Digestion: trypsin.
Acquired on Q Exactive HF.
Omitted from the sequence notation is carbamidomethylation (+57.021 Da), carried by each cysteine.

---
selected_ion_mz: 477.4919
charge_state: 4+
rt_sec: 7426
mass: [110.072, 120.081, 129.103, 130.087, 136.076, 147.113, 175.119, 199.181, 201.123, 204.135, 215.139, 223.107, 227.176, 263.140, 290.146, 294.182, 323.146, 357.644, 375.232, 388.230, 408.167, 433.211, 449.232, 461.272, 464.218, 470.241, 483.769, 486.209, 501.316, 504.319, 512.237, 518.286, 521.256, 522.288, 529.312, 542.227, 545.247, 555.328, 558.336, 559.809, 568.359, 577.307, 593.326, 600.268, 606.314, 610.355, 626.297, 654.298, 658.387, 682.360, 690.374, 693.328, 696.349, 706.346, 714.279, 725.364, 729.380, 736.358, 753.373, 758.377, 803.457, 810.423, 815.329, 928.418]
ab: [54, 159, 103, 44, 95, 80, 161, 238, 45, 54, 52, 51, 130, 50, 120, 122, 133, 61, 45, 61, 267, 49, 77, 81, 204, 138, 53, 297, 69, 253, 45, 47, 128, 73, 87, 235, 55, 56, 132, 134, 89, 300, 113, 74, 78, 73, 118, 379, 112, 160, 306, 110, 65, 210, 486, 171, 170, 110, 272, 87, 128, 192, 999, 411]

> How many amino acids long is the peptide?
Residue count: 17.

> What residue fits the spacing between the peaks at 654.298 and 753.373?
The gap comes to 99.075. The residue that fits is valine (V), residue mass 99.068.

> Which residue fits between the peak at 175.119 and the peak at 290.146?
Difference 115.027, in line with aspartate (D) (residue mass 115.027).

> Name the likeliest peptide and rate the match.
GHQYPAVLLLTGDHDDR - 99%

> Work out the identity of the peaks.
175.119,y1
290.146,y2
542.227,y4
714.279,y6
357.644,y6(2+)
815.329,y7
408.167,y7(2+)
928.418,y8
521.256,y9(2+)
323.146,b3
486.209,b4
654.298,b6
753.373,b7
199.181,internal-LL-CO
215.139,internal-LT
227.176,internal-LL
110.072,Imm-H
136.076,Imm-Y

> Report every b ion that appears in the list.
b3, b4, b6 and b7.

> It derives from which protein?
Prolyl endopeptidase (BN1205_033470, B9QH13, Toxoplasma gondii), residues 741 to 757.